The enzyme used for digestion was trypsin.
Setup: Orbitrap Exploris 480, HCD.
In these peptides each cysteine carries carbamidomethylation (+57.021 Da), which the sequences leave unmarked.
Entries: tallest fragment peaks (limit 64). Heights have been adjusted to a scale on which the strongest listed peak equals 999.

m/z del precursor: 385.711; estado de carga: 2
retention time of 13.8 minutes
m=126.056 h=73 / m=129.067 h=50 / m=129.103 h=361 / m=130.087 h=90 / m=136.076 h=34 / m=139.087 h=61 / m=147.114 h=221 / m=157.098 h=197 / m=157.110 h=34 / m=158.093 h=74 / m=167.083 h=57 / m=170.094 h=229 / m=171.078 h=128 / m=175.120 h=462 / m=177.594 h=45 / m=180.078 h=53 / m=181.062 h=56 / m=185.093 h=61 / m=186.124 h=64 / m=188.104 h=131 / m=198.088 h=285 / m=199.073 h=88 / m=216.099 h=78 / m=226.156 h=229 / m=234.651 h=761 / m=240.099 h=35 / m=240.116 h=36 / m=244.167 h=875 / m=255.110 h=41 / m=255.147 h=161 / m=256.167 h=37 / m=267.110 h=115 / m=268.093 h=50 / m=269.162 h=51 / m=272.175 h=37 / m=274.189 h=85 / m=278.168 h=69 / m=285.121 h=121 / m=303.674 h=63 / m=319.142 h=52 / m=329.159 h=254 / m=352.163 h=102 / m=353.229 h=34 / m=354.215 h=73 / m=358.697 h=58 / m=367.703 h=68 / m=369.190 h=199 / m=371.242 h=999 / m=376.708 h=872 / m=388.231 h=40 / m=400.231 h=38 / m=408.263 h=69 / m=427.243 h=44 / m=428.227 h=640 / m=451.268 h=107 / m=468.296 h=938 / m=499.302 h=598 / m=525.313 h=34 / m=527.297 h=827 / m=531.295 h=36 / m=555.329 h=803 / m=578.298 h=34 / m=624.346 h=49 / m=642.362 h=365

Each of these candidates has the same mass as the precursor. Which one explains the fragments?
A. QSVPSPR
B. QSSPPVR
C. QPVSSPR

The answer is QSSPPVR, option B. Matching b and y ions: 6 for A, 9 for B and 3 for C.

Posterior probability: 0.99
Peaks accounted for: 175.12: y1 +R | 274.19: y2 +V | 371.24: y3 +P | 468.30: y4 +P | 234.65: y4²⁺ | 555.33: y5 +S | 278.17: y5²⁺ | 642.36: y6 +S | 216.10: b2 +QS | 157.11: y1-H2O | 158.09: y1-NH3 | 353.23: y3-H2O | 354.22: y3-NH3 | 451.27: y4-NH3 | 269.16: y5-H2O²⁺ | 624.35: y6-H2O | 198.09: b2-H2O | 199.07: b2-NH3 | 285.12: b3-H2O | 578.30: b6-H2O | 188.10: a2 | 376.71: precursor-H2O²⁺ | 157.10: int(SP-CO) | 167.08: int(SP-H2O) | 185.09: int(SP)